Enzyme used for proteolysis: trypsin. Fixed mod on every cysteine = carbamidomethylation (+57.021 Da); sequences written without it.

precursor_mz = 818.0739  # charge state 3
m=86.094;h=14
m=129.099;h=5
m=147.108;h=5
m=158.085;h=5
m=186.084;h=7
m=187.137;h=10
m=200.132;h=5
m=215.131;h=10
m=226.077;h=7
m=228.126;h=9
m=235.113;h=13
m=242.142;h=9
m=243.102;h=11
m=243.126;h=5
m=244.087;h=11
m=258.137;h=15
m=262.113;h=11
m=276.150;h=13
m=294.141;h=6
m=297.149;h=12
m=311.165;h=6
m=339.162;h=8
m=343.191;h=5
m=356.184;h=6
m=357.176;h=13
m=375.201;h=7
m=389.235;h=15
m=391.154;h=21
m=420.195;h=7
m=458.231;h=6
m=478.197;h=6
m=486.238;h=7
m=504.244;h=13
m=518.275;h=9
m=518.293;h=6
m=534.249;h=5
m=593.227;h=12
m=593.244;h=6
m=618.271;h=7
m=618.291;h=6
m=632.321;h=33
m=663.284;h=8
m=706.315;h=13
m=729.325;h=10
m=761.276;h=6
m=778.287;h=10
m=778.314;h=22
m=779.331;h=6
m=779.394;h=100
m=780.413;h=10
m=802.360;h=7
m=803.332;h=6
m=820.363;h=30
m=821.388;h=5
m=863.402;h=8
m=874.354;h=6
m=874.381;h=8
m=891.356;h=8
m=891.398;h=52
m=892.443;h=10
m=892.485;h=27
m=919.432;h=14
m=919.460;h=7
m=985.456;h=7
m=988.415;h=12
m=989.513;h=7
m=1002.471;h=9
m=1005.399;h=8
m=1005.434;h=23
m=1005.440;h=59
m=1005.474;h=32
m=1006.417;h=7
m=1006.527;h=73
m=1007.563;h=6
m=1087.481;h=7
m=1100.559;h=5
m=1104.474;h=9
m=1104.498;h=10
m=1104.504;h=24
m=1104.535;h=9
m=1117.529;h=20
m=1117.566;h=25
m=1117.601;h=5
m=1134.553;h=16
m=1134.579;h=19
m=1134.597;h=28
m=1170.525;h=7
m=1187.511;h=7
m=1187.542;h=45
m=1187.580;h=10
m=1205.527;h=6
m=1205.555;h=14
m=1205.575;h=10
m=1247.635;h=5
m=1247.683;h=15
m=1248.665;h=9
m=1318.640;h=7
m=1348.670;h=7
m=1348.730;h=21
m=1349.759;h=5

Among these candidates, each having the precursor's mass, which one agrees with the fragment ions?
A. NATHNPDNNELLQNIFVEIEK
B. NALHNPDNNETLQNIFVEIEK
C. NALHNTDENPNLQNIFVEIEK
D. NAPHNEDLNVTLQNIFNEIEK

Choose D, NAPHNEDLNVTLQNIFNEIEK. Count the b and y ions that match: 5 for A, 5 for B, 6 for C and 21 for D.

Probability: 0.99
Annotated peaks:
  86.094 immonium L/I
  129.099 y1-H2O
  147.108 y1
  186.084 b2
  258.137 y2-H2O
  276.150 y2
  339.162 NEI-H2O internal
  357.176 NEI internal
  375.201 NIF internal
  389.235 y3
  420.195 b4
  504.244 IFNE internal
  518.275 y4
  534.249 b5
  593.227 PHNED internal
  632.321 y5
  663.284 b6
  706.315 PHNEDL internal
  761.276 b7-NH3
  778.314 b7
  779.394 y6
  863.402 a8
  874.381 b8-NH3
  891.398 b8
  892.485 y7
  988.415 b9-NH3
  989.513 y8-NH3
  1005.440 b9
  1006.527 y8
  1087.481 b10-NH3
  1104.504 b10
  1117.566 y9-NH3
  1134.579 y9
  1187.542 b11-H2O
  1205.555 b11
  1247.683 y10
  1318.640 b12
  1348.730 y11